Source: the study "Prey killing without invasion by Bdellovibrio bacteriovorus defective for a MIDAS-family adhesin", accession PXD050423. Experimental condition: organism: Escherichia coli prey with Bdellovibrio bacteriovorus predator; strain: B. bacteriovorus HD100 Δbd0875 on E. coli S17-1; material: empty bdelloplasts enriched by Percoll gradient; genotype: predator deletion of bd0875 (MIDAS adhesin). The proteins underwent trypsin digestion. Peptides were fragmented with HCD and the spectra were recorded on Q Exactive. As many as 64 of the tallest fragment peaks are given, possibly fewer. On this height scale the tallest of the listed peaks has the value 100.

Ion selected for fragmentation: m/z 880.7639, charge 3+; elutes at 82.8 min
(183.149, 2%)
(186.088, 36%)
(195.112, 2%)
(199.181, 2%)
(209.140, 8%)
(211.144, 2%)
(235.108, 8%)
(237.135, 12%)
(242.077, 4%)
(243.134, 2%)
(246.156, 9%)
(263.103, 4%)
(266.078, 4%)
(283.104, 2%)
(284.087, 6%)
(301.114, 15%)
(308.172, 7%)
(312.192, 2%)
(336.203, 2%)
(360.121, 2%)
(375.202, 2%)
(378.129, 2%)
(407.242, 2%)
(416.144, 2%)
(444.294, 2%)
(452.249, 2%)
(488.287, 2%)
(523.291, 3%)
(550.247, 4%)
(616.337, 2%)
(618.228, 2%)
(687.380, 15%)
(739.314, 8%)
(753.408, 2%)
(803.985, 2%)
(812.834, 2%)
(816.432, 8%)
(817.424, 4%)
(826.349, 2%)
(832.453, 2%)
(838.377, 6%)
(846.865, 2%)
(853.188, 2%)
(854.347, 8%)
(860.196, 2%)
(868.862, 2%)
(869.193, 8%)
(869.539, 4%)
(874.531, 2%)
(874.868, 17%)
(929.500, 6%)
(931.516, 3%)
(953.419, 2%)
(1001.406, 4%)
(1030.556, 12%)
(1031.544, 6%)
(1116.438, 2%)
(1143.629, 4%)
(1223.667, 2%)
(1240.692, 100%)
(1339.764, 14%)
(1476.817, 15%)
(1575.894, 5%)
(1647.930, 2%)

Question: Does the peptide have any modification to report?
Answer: No, nothing to report.

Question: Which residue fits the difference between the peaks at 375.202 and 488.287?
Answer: Gap: 113.085 | Match: leucine or isoleucine (L/I) | Residue mass: 113.084

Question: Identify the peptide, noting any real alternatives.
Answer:
1. NADFDGDQMAVHVPLTLEAQLEAR (99%)

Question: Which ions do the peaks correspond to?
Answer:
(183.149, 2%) internal-PL-CO
(186.088, 36%) b2
(195.112, 2%) unassigned
(199.181, 2%) unassigned
(209.140, 8%) internal-VH-CO
(211.144, 2%) internal-PL
(235.108, 8%) internal-DF-CO
(237.135, 12%) internal-VH
(242.077, 4%) unassigned
(243.134, 2%) internal-LE
(246.156, 9%) y2
(263.103, 4%) internal-DF
(266.078, 4%) unassigned
(283.104, 2%) b3-H2O
(284.087, 6%) b3-NH3
(301.114, 15%) b3
(308.172, 7%) internal-AVH
(312.192, 2%) internal-PLT
(336.203, 2%) internal-VHV
(360.121, 2%) unassigned
(375.202, 2%) y3
(378.129, 2%) internal-DFD
(407.242, 2%) internal-AVHV
(416.144, 2%) internal-DGDQ
(444.294, 2%) unassigned
(452.249, 2%) unassigned
(488.287, 2%) y4
(523.291, 3%) unassigned
(550.247, 4%) unassigned
(616.337, 2%) y5
(618.228, 2%) unassigned
(687.380, 15%) y6
(739.314, 8%) unassigned
(753.408, 2%) unassigned
(803.985, 2%) unassigned
(812.834, 2%) unassigned
(816.432, 8%) y7
(817.424, 4%) unassigned
(826.349, 2%) unassigned
(832.453, 2%) unassigned
(838.377, 6%) unassigned
(846.865, 2%) unassigned
(853.188, 2%) unassigned
(854.347, 8%) unassigned
(860.196, 2%) unassigned
(868.862, 2%) unassigned
(869.193, 8%) unassigned
(869.539, 4%) unassigned
(874.531, 2%) unassigned
(874.868, 17%) unassigned
(929.500, 6%) y8
(931.516, 3%) unassigned
(953.419, 2%) unassigned
(1001.406, 4%) unassigned
(1030.556, 12%) y9
(1031.544, 6%) unassigned
(1116.438, 2%) unassigned
(1143.629, 4%) y10
(1223.667, 2%) y11-NH3
(1240.692, 100%) y11
(1339.764, 14%) y12
(1476.817, 15%) y13
(1575.894, 5%) y14
(1647.930, 2%) unassigned